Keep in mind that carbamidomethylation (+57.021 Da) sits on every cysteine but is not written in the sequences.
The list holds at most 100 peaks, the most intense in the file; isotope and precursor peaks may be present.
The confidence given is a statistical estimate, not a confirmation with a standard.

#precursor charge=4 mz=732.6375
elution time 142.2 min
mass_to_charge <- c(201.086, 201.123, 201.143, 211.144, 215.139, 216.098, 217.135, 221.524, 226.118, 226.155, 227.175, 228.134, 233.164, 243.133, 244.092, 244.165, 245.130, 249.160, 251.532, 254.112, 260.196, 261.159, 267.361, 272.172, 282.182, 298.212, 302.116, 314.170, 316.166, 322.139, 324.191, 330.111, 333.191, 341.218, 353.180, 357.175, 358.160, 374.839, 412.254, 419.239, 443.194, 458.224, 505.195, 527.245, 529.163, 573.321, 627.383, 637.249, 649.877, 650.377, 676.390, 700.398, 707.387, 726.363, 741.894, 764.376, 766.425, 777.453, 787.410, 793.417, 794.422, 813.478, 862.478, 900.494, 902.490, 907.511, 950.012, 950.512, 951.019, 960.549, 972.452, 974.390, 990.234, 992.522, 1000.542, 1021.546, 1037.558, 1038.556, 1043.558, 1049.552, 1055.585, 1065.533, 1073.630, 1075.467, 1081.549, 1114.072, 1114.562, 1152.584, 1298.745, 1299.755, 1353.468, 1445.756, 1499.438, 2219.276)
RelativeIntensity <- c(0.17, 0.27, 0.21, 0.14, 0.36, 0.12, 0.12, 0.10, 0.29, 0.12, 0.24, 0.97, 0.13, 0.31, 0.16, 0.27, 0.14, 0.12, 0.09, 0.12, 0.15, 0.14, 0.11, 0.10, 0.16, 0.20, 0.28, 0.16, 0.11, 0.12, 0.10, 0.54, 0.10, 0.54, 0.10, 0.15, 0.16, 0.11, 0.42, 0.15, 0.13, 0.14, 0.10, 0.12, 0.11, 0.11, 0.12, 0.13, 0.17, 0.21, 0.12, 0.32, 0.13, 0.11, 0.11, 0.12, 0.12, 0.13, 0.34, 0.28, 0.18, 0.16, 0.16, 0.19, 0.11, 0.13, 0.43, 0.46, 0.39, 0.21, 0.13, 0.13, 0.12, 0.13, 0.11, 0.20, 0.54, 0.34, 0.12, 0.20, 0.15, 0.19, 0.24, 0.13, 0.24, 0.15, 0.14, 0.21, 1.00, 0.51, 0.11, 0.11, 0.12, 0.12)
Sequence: NILAILEDM[Oxidation]PSLRPPVDHLCELLPR
ID confidence: 90%
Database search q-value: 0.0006; Observed mass: 2926.521 Da; Residues the ladder does not order: N1-I2, I5-M9, P10-R13, P14-V16, E21-L23, P24-R25
Peak labels:
228.13	b2
272.17	y2
298.21	int. ILA
324.19	b3-NH3
341.22	b3
358.16	int. LED
412.25	b4
505.20	int. LEDM[Oxidation]
627.38	y5
741.89	b13²⁺
787.41	y6
900.49	y7
950.01	y16²⁺
950.51	y16²⁺ 13C
951.02	y16²⁺ 13C2
1037.56	y8
1038.56	y8 13C
1152.58	y9
1445.76	y12

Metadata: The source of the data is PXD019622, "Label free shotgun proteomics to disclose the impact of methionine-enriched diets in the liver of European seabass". The sample analysed here came from Dicentrarchus labrax. Sample conditions: material: liver; time: 85 days of feeding. Proteins were digested with trypsin. The mass spectrometer used for acquisition was Q Exactive.